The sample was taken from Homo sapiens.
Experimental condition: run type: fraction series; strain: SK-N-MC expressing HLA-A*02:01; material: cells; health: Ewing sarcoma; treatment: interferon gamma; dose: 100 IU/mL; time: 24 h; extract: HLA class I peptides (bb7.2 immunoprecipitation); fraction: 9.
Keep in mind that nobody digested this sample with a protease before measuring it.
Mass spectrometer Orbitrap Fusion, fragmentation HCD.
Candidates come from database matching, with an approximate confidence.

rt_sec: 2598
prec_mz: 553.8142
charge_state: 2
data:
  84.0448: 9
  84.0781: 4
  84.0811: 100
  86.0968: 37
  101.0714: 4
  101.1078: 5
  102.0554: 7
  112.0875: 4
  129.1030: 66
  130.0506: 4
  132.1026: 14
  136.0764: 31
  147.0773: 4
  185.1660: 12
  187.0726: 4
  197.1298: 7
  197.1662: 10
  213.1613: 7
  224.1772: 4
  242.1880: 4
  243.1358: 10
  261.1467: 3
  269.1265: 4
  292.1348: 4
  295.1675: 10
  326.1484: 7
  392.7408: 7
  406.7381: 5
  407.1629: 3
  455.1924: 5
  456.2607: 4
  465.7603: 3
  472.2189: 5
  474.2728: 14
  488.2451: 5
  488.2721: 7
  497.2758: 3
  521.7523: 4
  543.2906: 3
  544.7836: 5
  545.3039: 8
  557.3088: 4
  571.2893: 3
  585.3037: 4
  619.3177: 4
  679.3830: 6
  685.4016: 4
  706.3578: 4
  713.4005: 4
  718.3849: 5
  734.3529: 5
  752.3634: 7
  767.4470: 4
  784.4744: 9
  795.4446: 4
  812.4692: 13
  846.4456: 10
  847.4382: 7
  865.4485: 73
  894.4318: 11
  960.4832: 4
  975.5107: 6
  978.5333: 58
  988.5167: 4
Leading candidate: KLGEREVYL - very high, 99%
Modifications: none
Elemental formula: C50H83N13O15
Theoretical neutral mass: 1105.6132 Da
Share of listed intensity explained: 61%
Bonds covered: 6 of 8
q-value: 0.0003
Source protein: Activity-dependent neuroprotector homeobox protein 2 (ADNP2, Q6IQ32)
Position in protein: 833-841
Explained peaks:
y1	132.1026
y2	295.1675
y5	679.3830
y7	865.4485
y8	978.5333
b2	242.1880
b6	713.4005
b7	812.4692
b7++	406.7381
b8++	488.2721
y7-H2O	847.4382
b2-H2O	224.1772
b7-NH3	795.4446
a1	101.1078
a6	685.4016
a7	784.4744
p-NH3++	545.3039
int(GE)	187.0726
int(LGER)	456.2607
int(GERE)	472.2189
imm E-H2O	84.0448
imm K-NH3	84.0811
imm L/I	86.0968
imm E	102.0554
imm R-NH3	112.0875
imm Y	136.0764